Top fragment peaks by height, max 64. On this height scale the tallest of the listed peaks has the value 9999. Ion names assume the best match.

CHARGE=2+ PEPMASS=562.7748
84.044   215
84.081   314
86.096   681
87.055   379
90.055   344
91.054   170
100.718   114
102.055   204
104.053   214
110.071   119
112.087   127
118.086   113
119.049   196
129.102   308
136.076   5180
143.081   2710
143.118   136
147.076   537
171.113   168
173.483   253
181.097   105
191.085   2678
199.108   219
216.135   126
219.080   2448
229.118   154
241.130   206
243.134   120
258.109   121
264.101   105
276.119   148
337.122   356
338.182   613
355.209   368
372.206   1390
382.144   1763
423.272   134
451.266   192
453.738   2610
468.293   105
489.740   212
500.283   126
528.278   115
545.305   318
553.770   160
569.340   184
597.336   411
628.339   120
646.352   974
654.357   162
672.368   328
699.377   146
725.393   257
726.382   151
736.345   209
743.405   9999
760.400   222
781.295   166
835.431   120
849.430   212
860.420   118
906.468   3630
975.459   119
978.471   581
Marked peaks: 90.06 = y1, 147.08 = y2, 276.12 = y3, 545.31 = y5, 646.35 = y6, 743.41 = y7, 372.21 = y7 2+, 906.47 = y8, 453.74 = y8 2+, 219.08 = b2, 382.14 = b3, 736.35 = b6, 849.43 = b7, 978.47 = b8, 489.74 = b8 2+, 258.11 = y3-H2O, 528.28 = y5-NH3, 628.34 = y6-H2O, 725.39 = y7-H2O, 726.38 = y7-NH3, 191.09 = a2, 553.77 = parent-H2O 2+, 171.11 = internal PT-CO, 181.10 = internal PT-H2O, 199.11 = internal PT, 243.13 = internal IE, 355.21 = internal PTR, 468.29 = internal PTRI, 500.28 = internal TRIE, 597.34 = internal PTRIE, 654.36 = internal PTRIEG, 84.04 = E-H2O immonium, 86.10 = L/I immonium, 102.06 = E immonium, 104.05 = M immonium, 112.09 = R-NH3 immonium, 136.08 = Y immonium
Possible peptides:
  SMYPTRIEGA (99%)
Elemental formula: C48H77N13O16S; Monoisotopic mass: 1123.5332 Da; Intensity explained: 82%; Bonds covered: 8 of 9; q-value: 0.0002; Source protein: CXXC-type zinc finger protein 1 (CXXC1, Q9P0U4); Protein positions: 517-526; Taxon: Homo sapiens; Measured neutral mass: 1123.535 Da; Order not fixed by the main ion series: S1-M2

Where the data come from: The sample analysed here came from Homo sapiens. Recorded for this sample: run type: fraction series; strain: SK-N-MC expressing HLA-A*02:01; material: cells; health: Ewing sarcoma; treatment: interferon gamma; dose: 100 IU/mL; time: 24 h; extract: HLA class I peptides (bb7.2 immunoprecipitation); fraction: 5. Digestion enzyme: none used. The instrument in this experiment was Orbitrap Fusion; ions were fragmented by HCD.